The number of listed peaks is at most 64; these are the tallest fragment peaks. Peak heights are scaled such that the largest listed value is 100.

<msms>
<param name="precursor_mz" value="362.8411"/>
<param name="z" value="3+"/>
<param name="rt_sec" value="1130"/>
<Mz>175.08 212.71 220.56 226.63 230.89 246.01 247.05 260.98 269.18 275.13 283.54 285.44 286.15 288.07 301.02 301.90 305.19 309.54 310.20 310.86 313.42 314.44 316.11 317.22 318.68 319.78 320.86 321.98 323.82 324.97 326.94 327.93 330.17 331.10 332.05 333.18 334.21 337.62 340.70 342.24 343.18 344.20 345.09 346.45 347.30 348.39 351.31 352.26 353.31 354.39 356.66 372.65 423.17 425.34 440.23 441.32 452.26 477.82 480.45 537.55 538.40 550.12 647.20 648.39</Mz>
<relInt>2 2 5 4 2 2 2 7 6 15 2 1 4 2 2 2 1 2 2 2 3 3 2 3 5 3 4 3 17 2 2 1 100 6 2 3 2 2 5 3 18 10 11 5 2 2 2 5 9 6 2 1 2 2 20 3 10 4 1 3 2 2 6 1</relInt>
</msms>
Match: RES[+79.9663]PPPPAR [99%]
Modified residues: phosphorylation on S3; Elemental formula: C43H72N15O16P; Theoretical neutral mass: 1085.5019 Da; Bonds covered: 3 of 8; Organism: Mus musculus; Neutral mass: 1085.501 Da
Fragment annotation: 220.56 y4²⁺, 226.63 b4-H3PO4²⁺, 275.13 b5-H3PO4²⁺, 286.15 b2, 323.82 b6-H3PO4²⁺, 330.17 p-H3PO4³⁺, 343.18 y3, 440.23 y4, 441.32 y4+i, 452.26 b4-H3PO4, 647.20 b5, 648.39 b5+i

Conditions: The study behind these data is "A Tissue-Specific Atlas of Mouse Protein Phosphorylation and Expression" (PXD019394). Taxon: Mus musculus. Conditions of this sample: run type: fraction series; material: testis; extract: phosphopeptides, SCX-IMAC enrichment; fraction: 11. Digested with trypsin. The measurements used LTQ Orbitrap as the mass spectrometer and CID for fragmentation. Expect fragment mass errors of up to 0.5 m/z.